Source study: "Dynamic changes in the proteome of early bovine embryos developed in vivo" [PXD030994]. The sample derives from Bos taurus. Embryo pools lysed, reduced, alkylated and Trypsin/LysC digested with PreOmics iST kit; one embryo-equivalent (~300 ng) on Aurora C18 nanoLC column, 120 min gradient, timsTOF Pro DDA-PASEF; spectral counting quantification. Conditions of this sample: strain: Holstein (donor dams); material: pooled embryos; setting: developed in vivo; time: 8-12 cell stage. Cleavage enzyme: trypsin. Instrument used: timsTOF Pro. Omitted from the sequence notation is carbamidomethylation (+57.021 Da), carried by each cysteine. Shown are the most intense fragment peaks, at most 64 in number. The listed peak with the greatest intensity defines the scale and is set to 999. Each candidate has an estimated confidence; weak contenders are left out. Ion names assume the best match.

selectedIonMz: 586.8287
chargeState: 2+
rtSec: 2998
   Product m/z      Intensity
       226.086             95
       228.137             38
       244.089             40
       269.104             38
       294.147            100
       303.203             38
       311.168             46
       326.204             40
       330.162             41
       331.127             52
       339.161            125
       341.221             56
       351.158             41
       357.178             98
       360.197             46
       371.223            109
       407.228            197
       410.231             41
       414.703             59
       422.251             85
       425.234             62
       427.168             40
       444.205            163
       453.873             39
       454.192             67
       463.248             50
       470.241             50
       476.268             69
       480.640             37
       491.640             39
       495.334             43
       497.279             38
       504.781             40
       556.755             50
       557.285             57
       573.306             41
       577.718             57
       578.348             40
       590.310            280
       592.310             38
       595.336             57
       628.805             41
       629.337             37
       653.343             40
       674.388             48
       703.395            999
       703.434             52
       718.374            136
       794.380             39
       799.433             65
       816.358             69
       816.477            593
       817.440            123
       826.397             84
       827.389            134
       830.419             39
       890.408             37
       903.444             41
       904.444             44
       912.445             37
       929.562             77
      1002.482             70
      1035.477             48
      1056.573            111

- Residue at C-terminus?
  Lysine, i.e. K.

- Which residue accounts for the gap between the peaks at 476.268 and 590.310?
  The step is 114.042; asparagine (N) has residue mass 114.043 and matches it.

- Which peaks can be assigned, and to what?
  476.27  y4
590.31  y5 +N
703.40  y6 +L
816.48  y7 +I
929.56  y8 +L
244.09  b2 +EN
357.18  b3 +L
371.22  y3-H2O
339.16  b3-H2O
330.16  internal-SEL
444.21  internal-LNSE

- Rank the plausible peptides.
  1. ENLILNSELK, very high, 99%

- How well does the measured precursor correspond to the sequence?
  That is an error of -1.7 ppm, since the calculated m/z is 586.8297.

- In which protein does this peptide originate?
  Phosphatase and actin regulator (PHACTR3, A0AAA9TI87), residues 384 to 393.

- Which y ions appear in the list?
  y4, y5, y6, y7 and y8.